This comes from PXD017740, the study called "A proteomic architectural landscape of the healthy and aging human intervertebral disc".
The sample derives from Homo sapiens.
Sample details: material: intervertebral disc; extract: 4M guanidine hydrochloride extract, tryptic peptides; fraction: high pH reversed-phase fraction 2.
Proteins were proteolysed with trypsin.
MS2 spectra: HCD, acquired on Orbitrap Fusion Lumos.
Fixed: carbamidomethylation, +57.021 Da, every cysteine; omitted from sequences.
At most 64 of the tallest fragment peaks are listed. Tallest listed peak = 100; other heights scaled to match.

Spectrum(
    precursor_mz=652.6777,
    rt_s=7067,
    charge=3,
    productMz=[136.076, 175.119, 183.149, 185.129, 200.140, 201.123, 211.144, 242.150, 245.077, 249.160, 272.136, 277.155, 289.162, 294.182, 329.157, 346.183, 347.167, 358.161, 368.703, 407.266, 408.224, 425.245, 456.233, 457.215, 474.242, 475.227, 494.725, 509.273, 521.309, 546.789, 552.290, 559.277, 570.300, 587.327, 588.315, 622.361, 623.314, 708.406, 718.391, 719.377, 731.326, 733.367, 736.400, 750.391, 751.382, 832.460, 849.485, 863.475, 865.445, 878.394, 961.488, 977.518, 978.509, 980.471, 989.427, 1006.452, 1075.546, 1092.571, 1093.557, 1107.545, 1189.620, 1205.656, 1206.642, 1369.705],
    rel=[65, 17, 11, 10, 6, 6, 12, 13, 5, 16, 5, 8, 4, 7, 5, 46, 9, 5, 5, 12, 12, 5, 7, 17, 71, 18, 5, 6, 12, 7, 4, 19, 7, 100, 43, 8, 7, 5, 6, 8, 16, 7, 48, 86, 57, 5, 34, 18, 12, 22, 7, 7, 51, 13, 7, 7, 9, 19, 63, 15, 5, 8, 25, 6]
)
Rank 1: IPPVNTNLEN(deam)LYLQGNR 0.90
Elemental formula: C86H138N24O28
Monoisotopic mass: 1955.0112 Da
Neutral mass: 1955.011 Da
Residues the ladder does not order: I1-P2, P3-V4, E9-N10
Matched peaks: {"y5+": 587.327, "y6+": 750.391, "y4+": 474.242, "immonium Y": 136.076, "b10+": 1093.557, "precursor++": 978.509, "b7+": 736.400, "y3+": 346.183, "b8+": 849.485, "b11+": 1206.642, "y7+": 863.475, "y4-NH3+": 457.215, "y1+": 175.119, "internal-LY-CO": 249.160, "y9+": 1107.545, "internal-LQ": 242.150, "b2+": 211.144, "b5+": 521.309, "b4+": 407.266, "internal-PPVN": 408.224, "a2+": 183.149, "b10-H2O+": 1075.546, "internal-LY": 277.155, "b6+": 622.361, "b7-NH3+": 719.377, "y6-NH3+": 733.367, "y5-NH3+": 570.300, "y4-H2O+": 456.233, "internal-PPVNTN": 623.314, "internal-PPV": 294.182, "b7-H2O+": 718.391, "internal-PPVNT": 509.273, "b12+": 1369.705, "internal-LEN(deam)": 358.161, "internal-EN(deam)": 245.077, "y2-NH3+": 272.136, "b8-NH3+": 832.460, "y3-NH3+": 329.157, "b11-NH3+": 1189.620, "a7+": 708.406, "y2+": 289.162}